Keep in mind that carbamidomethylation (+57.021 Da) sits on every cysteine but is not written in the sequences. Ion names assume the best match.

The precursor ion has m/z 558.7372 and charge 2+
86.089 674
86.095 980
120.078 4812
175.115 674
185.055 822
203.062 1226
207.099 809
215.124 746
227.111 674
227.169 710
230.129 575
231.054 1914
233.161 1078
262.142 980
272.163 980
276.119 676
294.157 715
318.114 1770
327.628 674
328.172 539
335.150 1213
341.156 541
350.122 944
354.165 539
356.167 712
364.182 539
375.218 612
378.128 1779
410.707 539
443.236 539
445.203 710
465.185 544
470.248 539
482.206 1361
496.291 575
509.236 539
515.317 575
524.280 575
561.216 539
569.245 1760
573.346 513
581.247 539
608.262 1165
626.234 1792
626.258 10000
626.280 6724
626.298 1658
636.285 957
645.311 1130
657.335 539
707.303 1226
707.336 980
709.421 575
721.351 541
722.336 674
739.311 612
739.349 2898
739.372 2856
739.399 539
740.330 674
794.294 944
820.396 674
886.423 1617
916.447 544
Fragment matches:
mz,ion
335.150,y(2) +CR
569.245,y(4) +SF
626.280,y(5) +G
739.349,y(6) +L
886.423,y(7) +F
378.128,b(3) +DDF
465.185,y(3)-NH3
276.119,y(4)-H2O++
608.262,y(5)-H2O
721.351,y(6)-H2O
722.336,y(6)-NH3
86.095,Imm-L/I
Suggested sequence: DDFLGSFCR (confident, 99%)
PTMs: only the fixed ones; Elemental formula: C48H69N13O16S; Share of listed intensity explained: 26%; Backbone bonds with an ion: 5 of 8; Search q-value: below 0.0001; Precursor neutral mass: 1115.460 Da; Order not shown by the fragments: S6-F7, C8-R9

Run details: The material is from Homo sapiens. Protein cleavage by trypsin. Acquisition was done on TripleTOF 5600.